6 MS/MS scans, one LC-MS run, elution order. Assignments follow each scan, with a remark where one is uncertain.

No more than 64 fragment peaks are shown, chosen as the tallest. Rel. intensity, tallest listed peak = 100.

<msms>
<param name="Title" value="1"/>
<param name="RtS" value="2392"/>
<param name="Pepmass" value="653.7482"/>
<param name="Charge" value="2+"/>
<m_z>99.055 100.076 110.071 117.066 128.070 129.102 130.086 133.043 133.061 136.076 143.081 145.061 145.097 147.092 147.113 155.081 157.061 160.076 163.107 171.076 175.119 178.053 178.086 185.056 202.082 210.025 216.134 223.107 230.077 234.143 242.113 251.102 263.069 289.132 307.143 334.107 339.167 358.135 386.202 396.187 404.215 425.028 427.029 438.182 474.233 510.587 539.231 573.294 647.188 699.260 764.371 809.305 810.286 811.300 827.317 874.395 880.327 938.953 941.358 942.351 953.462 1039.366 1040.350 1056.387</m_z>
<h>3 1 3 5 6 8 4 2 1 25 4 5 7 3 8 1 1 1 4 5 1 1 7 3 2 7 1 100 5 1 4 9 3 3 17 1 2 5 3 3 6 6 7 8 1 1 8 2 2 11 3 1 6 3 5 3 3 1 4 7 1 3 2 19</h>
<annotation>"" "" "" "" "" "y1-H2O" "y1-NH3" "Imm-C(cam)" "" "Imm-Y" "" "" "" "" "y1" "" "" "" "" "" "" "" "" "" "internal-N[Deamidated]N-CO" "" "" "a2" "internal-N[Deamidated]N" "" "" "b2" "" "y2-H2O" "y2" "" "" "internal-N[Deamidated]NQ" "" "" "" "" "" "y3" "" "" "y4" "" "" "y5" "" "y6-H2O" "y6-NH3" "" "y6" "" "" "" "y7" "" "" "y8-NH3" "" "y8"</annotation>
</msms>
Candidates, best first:
- SYN[Deamidated]NQC[Carbamidomethyl]TMC[Carbamidomethyl]K (prob. 50%)
- SYNN[Deamidated]QC[Carbamidomethyl]TMC[Carbamidomethyl]K (prob. 45%)
Neutral mass: 1305.482 Da

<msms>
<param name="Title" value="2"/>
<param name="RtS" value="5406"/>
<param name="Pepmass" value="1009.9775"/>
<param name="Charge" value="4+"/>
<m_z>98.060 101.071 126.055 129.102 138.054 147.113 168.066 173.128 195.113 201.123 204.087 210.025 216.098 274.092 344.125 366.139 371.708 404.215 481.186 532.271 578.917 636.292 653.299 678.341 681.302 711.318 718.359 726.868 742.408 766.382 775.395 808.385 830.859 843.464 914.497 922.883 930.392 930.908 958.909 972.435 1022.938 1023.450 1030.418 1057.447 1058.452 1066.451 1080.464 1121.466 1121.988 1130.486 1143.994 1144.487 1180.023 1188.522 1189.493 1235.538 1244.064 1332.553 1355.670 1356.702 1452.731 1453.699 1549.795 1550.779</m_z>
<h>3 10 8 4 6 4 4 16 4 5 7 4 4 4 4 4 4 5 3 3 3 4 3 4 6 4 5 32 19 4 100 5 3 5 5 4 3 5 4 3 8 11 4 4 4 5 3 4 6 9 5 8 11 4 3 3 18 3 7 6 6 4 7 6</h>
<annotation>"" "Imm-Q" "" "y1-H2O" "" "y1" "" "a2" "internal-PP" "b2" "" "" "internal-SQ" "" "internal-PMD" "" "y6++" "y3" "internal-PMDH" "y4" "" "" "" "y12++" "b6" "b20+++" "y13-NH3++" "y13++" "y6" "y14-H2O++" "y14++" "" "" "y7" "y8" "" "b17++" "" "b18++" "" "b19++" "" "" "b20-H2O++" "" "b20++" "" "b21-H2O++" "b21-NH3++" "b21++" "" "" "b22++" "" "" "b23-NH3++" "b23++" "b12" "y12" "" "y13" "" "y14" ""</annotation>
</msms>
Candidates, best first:
- SLPMDHPDSSQHGPPFEGQSQVQPPPSQEATPLQQEK selected as M+1 (prob. 90%)
PTMs: none
Elemental formula: C173H263N49O61S
Calculated monoisotopic mass: 4034.8705 Da
Share of listed intensity explained: 73%
Neutral mass: 4035.881 Da (M+1 peak)

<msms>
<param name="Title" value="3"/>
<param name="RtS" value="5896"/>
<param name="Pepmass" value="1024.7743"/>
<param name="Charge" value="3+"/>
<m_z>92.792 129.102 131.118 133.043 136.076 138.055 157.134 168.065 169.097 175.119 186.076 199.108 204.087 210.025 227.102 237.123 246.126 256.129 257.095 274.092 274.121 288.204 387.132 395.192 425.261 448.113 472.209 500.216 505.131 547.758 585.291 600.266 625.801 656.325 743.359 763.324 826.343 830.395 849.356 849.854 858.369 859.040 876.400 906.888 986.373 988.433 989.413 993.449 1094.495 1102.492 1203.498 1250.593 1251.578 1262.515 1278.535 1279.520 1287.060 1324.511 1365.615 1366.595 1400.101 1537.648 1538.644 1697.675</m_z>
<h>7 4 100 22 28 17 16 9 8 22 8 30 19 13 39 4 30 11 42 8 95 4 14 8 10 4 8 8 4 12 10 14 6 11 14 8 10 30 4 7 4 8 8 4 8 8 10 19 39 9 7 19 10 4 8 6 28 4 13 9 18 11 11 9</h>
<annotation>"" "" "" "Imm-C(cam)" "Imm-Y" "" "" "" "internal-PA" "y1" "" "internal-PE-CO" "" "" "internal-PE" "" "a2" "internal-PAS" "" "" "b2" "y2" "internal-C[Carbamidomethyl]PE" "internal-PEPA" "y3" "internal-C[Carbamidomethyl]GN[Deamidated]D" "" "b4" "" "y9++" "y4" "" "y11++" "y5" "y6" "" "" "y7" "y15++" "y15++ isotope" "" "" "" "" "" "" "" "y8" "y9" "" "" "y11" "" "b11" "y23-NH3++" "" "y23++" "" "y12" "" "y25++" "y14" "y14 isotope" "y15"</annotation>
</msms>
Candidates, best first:
- IC[Carbamidomethyl]PEPASSEQYLC[Carbamidomethyl]GN[Deamidated]DGVTYSSAC[Carbamidomethyl]HLR (prob. 99%)
PTMs: carbamidomethylation on C2, carbamidomethylation on C13, deamidation on N15 and carbamidomethylation on C24
Elemental formula: C127H194N36O47S3
Calculated monoisotopic mass: 3071.3059 Da
Mass error: -1.6 ppm
Share of listed intensity explained: 61%
Neutral mass: 3071.301 Da

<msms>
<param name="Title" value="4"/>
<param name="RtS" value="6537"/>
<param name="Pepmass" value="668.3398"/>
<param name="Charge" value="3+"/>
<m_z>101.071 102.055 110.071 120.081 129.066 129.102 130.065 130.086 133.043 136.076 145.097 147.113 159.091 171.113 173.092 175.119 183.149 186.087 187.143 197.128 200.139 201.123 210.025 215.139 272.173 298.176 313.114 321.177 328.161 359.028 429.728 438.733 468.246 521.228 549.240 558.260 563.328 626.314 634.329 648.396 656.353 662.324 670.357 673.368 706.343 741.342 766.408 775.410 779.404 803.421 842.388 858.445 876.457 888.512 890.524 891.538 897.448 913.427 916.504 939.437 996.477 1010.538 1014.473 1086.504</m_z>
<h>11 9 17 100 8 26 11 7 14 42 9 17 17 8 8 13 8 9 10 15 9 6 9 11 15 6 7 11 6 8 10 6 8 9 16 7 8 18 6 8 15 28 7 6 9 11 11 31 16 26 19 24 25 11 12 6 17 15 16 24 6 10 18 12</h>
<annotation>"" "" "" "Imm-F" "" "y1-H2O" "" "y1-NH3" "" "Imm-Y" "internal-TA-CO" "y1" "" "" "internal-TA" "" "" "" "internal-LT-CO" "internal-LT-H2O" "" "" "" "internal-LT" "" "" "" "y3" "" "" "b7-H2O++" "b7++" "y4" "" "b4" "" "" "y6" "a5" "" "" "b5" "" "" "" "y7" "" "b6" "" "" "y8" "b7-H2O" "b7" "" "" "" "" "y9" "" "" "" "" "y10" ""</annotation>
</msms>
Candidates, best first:
- RDNYLLTITATDGTFSSK (prob. 99%)
PTMs: none
Elemental formula: C87H139N23O31
Calculated monoisotopic mass: 2002.0007 Da
Mass error: -1.6 ppm
Share of listed intensity explained: 53%
Neutral mass: 2001.998 Da

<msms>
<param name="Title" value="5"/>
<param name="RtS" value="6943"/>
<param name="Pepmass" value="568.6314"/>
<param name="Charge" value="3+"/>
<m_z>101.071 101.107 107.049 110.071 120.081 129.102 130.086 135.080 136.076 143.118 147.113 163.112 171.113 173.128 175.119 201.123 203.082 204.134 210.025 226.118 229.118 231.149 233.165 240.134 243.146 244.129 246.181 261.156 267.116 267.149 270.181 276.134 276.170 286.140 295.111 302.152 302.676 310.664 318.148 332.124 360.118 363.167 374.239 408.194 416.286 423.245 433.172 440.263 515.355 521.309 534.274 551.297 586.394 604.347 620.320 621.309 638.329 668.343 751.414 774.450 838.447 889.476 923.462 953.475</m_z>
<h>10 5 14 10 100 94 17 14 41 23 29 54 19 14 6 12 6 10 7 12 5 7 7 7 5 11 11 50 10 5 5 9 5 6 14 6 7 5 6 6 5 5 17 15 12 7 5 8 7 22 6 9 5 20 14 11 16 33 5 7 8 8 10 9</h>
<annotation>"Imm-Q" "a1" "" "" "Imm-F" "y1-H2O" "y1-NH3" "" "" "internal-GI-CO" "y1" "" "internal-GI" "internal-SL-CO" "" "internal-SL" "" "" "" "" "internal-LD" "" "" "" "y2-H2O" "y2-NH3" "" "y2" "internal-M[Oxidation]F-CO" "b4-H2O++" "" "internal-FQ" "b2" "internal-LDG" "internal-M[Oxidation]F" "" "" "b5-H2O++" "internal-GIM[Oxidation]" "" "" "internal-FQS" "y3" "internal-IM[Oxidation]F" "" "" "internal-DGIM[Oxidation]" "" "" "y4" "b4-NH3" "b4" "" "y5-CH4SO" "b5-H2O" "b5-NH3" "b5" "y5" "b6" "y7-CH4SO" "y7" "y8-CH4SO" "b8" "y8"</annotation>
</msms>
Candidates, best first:
- KFFQSLDGIM[Oxidation]FINK (prob. 99%)
PTMs: oxidation on M10
Elemental formula: C80H122N18O21S
Calculated monoisotopic mass: 1702.8753 Da
Mass error: -1.7 ppm
Share of listed intensity explained: 71%
Neutral mass: 1702.872 Da

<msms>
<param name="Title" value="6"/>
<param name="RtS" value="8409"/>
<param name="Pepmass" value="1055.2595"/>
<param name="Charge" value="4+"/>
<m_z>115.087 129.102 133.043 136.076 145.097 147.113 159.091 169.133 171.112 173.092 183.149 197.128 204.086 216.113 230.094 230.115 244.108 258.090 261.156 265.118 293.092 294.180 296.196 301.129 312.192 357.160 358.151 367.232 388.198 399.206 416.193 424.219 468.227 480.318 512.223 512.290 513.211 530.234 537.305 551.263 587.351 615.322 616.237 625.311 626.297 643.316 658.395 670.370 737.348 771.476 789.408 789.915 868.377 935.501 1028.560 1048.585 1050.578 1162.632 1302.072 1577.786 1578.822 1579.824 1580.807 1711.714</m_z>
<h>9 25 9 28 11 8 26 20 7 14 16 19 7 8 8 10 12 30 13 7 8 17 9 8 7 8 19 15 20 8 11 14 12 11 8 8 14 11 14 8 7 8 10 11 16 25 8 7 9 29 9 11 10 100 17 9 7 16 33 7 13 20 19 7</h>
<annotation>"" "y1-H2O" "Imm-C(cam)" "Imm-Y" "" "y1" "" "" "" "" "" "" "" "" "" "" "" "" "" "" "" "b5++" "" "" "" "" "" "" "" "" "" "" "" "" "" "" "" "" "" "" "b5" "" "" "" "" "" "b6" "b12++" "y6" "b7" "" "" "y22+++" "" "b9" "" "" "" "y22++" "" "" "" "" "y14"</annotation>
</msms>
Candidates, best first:
- KYPVVAIPC[Carbamidomethyl]PITYLPVC[Carbamidomethyl]GSDYITYGNEC[Carbamidomethyl]HLC[Carbamidomethyl]TESLK (prob. 90%)
PTMs: carbamidomethylation on C9, carbamidomethylation on C17, carbamidomethylation on C28 and carbamidomethylation on C31
Elemental formula: C188H289N45O57S4
Calculated monoisotopic mass: 4216.9982 Da
Mass error: +2.5 ppm
Share of listed intensity explained: 23%
Neutral mass: 4217.009 Da

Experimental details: The sample under study is from Homo sapiens. Proteolytic enzyme: trypsin. The fragments were produced by HCD.